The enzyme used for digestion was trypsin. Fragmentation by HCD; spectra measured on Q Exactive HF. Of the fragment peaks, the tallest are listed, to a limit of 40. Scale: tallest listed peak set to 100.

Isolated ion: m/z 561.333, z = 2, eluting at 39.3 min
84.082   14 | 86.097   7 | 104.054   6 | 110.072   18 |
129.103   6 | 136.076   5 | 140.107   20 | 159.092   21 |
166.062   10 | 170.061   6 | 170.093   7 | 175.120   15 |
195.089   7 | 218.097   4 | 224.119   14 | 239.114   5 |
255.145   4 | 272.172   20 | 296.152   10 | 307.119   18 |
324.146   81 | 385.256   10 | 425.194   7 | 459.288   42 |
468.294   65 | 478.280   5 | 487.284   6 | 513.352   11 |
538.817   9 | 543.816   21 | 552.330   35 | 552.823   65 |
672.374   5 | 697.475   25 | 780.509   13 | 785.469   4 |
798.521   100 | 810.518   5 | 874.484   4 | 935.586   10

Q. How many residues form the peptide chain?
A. Its length is 8 residues.

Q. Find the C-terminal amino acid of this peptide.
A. Arginine (R).

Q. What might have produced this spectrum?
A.
  WHTK[Propionyl]KLPR	very likely

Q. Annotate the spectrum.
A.
175.120,y1
272.172,y2
385.256,y3
513.352,y4
697.475,y5
798.521,y6
935.586,y7
468.294,y7²⁺
324.146,b2
425.194,b3
255.145,y2-NH3
780.509,y6-H2O
459.288,y7-H2O²⁺
296.152,a2
552.330,precursor-H2O²⁺
552.823,precursor-NH3²⁺
239.114,HT internal
84.082,K-NH3 immonium
86.097,L/I immonium
110.072,H immonium
159.092,W immonium